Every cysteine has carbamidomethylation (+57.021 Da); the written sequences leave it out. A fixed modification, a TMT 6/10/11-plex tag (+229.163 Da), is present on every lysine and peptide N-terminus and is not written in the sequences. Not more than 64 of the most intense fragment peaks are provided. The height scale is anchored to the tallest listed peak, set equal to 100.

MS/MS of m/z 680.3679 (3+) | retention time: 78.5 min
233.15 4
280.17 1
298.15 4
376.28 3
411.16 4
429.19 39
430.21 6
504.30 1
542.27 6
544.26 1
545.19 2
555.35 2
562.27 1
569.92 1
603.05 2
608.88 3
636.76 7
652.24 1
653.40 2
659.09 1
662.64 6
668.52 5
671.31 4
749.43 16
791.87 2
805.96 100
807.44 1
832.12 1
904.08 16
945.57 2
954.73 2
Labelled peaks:
233.15 y(2)
429.19 y(4)
542.27 y(5)
298.15 b(3)^2+
608.88 b(8)^2+
749.43 b(11)^2+
805.96 b(12)^2+
904.08 b(14)^2+
411.16 y(4)-18
Proposed peptide: VEHESFEEPALIPVTL
P(correct): 99%
Mods: only the fixed ones
Elemental formula: C91[13C]4H148N19[15N]O29
Monoisotopic mass: 2038.0826 Da
Mass error: -0.3 ppm
Cleavages seen: 5 of 15
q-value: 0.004
Protein: Nectin-2 (NECTIN2, Q92692)
Precursor neutral mass: 2038.082 Da
Peptide ends: one end was not made by the enzyme
Stretches of unproven order: V1-H3, E4-E8, P9-L11, P13-V14, T15-L16

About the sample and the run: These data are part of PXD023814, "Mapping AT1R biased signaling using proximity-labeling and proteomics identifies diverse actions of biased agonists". Taxon: Homo sapiens. Proteolysis: trypsin. These are CID spectra. Fragments were measured at unit resolution, so match them within 0.5 m/z.